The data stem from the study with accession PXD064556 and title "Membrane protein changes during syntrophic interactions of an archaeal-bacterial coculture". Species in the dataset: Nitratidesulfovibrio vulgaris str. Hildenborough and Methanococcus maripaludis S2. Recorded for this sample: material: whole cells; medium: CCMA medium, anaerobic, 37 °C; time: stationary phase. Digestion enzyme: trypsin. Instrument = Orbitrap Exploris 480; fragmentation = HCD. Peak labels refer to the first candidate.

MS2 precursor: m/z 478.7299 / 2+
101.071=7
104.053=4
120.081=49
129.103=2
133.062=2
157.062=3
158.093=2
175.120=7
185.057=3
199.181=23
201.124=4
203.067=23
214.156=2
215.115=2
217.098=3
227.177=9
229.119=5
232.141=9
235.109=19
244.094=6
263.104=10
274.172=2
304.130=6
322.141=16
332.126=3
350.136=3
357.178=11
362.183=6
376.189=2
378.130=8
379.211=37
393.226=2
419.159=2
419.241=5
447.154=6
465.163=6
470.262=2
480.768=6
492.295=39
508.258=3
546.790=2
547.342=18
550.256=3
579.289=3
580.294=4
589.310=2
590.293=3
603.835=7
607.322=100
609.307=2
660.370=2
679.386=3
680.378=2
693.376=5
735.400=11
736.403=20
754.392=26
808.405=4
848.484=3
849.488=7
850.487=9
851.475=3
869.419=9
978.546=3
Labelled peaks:
- imm(F), 120.08
- y1-NH3, 158.09
- y1, 175.12
- b2-H2O, 185.06
- int DI-CO, 201.12
- b2, 203.07
- y2-NH3, 215.12
- int DI, 229.12
- y2, 232.14
- int N[Deamidated]F-CO, 235.11
- int N[Deamidated]F, 263.10
- a3, 322.14
- b3-H2O, 332.13
- b3, 350.14
- y3-NH3, 362.18
- int FDI, 376.19
- int N[Deamidated]FD, 378.13
- y3, 379.21
- b4-H2O, 447.15
- b4, 465.16
- y4, 492.30
- y5-H2O, 589.31
- y5-NH3, 590.29
- y5, 607.32
- y6, 754.39
- y7, 869.42
Possible peptides:
1. SN[Deamidated]FDIFGR (99%)
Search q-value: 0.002
Order not shown by the fragments: none